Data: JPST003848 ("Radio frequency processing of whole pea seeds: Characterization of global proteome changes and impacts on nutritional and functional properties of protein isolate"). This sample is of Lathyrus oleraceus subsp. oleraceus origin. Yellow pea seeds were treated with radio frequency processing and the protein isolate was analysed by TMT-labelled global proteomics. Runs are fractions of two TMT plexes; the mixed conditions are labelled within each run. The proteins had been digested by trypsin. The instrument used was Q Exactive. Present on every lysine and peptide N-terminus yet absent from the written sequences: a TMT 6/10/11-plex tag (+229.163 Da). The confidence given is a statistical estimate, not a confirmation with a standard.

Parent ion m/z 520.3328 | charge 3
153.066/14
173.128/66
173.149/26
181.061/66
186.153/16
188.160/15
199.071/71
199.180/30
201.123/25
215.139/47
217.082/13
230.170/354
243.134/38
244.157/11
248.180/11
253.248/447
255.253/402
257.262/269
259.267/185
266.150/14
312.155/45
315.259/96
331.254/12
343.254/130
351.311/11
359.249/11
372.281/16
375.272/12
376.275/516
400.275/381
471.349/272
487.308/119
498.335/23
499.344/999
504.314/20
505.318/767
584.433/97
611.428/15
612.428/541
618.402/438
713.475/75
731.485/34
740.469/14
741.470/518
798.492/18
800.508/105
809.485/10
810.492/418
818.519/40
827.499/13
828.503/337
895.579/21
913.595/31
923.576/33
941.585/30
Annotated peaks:
  376.275 y1
  505.318 y2
  618.402 y3
  731.485 y4
  818.519 y5
  343.254 b1
  400.275 b2
  499.344 b3
  612.428 b4
  741.470 b5
  828.503 b6
  941.585 b7
  359.249 y1-NH3
  487.308 y2-H2O
  244.157 y2-H2O 2+
  713.475 y4-H2O
  800.508 y5-H2O
  810.492 b6-H2O
  923.576 b7-H2O
  315.259 a1
  372.281 a2
  471.349 a3
  584.433 a4
  913.595 a7
  173.128 int. SL-CO
  199.071 int. ES-H2O
  201.123 int. SL
  215.139 int. IE-CO
  217.082 int. ES
  243.134 int. IE
  230.170 whole tag
What it could be:
1) IGVIESLLEK - very strong, 99%
Formula: C66[13C]8H129N13[15N]2O20
Calculated mass: 1557.9747 Da
Intensity explained: 80%
Cleavages seen: 9 of 9
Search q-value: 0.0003
Observed mass: 1557.977 Da
Residues the ladder does not order: none